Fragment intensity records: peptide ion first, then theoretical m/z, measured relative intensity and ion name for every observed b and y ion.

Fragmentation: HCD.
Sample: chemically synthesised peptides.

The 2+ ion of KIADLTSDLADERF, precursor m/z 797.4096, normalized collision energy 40
166.0863, 22 y1
242.1863, 67 b2
313.2234, 89 b3
322.1874, 222 y2
428.2504, 78 b4
451.2299, 1000 y3
541.3344, 22 b5
566.2569, 44 y4
637.2940, 67 y5
733.3621, 22 y13++
750.3781, 378 y6
844.4411, 22 b8
865.4050, 56 y7
952.4371, 111 y8
1053.4847, 144 y9
1166.5688, 144 y10
1281.5957, 56 y11
1352.6328, 144 y12
1465.7169, 11 y13

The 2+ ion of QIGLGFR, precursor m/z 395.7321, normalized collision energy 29
175.1190, 100 y1
242.1499, 20 b2
322.1874, 40 y2
379.2088, 570 y3
492.2929, 70 y4
549.3143, 1000 y5
662.3984, 70 y6

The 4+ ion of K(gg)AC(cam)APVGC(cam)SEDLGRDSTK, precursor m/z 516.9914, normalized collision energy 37
147.1128, 120 y1
237.6101, 50 b3++
248.1605, 40 y2
273.1287, 30 b4++
314.1823, 90 b2
321.6550, 50 b5++
335.1925, 80 y3
388.7167, 80 y7++
446.2302, 40 y8++
450.2195, 30 y4
474.2129, 210 b3
475.2209, 40 y13+++
507.5718, 20 y14+++
510.7515, 40 y9++
545.2501, 1000 b4
554.2675, 210 y10++
606.3206, 10 y5
608.2734, 20 y17+++
634.2828, 100 y11++
642.3028, 80 b5
662.7935, 460 y12++
712.3278, 100 y13++
741.3712, 40 b6
760.8541, 70 y14++
776.4261, 230 y7
798.3927, 20 b7
891.4531, 190 y8
1020.4956, 100 y9
1107.5277, 220 y10
1267.5583, 10 y11
1324.5797, 60 y12
1423.6482, 10 y13

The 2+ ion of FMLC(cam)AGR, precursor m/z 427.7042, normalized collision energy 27
175.1190, 40 y1
232.1404, 40 y2
279.1162, 260 b2
288.6497, 30 y5++
303.1775, 130 y3
354.1700, 20 y6++
392.2002, 30 b3
463.2082, 510 y4
576.2922, 1000 y5
707.3327, 260 y6

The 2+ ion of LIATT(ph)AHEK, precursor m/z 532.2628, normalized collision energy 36
147.1128, 160 y1
227.1754, 1000 b2
276.1554, 200 y2
298.2125, 90 b3
383.6602, 40 y6++
413.2143, 920 y3
419.1787, 70 y7++
475.7208, 70 y8++
484.2514, 670 y4
665.2654, 40 y5
766.3131, 110 y6
837.3502, 900 y7
950.4343, 90 y8